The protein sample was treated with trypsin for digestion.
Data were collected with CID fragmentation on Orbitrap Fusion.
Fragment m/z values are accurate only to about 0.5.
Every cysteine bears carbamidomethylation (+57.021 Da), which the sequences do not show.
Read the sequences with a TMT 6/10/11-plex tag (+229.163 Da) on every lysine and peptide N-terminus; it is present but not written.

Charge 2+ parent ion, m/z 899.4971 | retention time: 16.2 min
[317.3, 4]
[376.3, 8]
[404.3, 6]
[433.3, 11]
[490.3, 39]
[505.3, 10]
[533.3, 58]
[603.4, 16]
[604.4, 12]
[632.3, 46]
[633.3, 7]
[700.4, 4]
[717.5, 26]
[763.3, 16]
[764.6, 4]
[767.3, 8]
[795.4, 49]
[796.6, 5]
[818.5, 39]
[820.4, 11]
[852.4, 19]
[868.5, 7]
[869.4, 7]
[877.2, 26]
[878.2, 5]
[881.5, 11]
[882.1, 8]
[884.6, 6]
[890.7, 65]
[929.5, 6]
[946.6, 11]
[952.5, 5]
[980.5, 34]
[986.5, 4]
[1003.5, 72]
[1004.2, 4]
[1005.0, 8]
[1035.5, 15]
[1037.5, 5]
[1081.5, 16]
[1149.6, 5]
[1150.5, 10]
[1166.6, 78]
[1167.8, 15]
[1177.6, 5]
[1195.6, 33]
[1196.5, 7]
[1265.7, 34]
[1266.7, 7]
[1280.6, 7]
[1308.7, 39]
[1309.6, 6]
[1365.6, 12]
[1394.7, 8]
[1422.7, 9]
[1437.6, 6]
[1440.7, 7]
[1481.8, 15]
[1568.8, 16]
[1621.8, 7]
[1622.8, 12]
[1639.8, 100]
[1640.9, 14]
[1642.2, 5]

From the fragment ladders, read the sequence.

The precursor ion (m/z 899.4971, charge 2+) has a neutral mass of 1796.980 Da.

y ions: C-terminus first, starting mass water plus a proton (19.018):
y2 433.3: +414.3 = a gap that could be G + K(+229.16)
y3 490.3: +57.0 = G
y4 603.4: +113.1 = L/I
y5 717.5: +114.1 = N
y6 818.5: +101.0 = T
y7 946.6: +128.1 = Q
y8 1003.5: +56.9 = G
y9 1166.6: +163.1 = Y
y10 1265.7: +99.1 = V
y11 1394.7: +129.0 = E
y12 1481.8: +87.1 = S
From the final y ion to the full peptide (MH+): 316.2 = S with the terminal +229.16

b ladder (N-terminus first), start = proton (1.007):
b1 317.3: +316.3 = S with the terminal +229.16
b2 404.3: +87.0 = S
b3 533.3: +129.0 = E
b4 632.3: +99.0 = V
b5 795.4: +163.1 = Y
b6 852.4: +57.0 = G
b7 980.5: +128.1 = Q
b8 1081.5: +101.0 = T
b9 1195.6: +114.1 = N
b10 1308.7: +113.1 = L/I
b11 1365.6: +56.9 = G
b12 1422.7: +57.1 = G
Final b -> MH+ less water: 357.3 = K(+229.16)

SSEVYGQTNIGGK, calculated mass 1796.967 Da, is the peptide that was matched. Telling L from I takes more than these masses.

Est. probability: 99%
Peaks accounted for: 433.3 is y2, 490.3 is y3, 603.4 is y4, 717.5 is y5, 818.5 is y6, 946.6 is y7, 1003.5 is y8, 1166.6 is y9, 1265.7 is y10, 1394.7 is y11, 1481.8 is y12, 317.3 is b1, 404.3 is b2, 533.3 is b3, 632.3 is b4, 795.4 is b5, 852.4 is b6, 980.5 is b7, 1081.5 is b8, 1195.6 is b9, 1308.7 is b10, 1365.6 is b11, 1422.7 is b12, 700.4 is y5-NH3, 929.5 is y7-NH3, 986.5 is y8-NH3, 1149.6 is y9-NH3, 1177.6 is b9-H2O, 505.3 is a3, 767.3 is a5, 952.5 is a7, 1280.6 is a10, 890.7 is precursor-H2O²⁺, 1167.8 is y9 M+1, 1196.5 is b9 M+1, 1266.7 is y10 M+1, 1309.6 is b10 M+1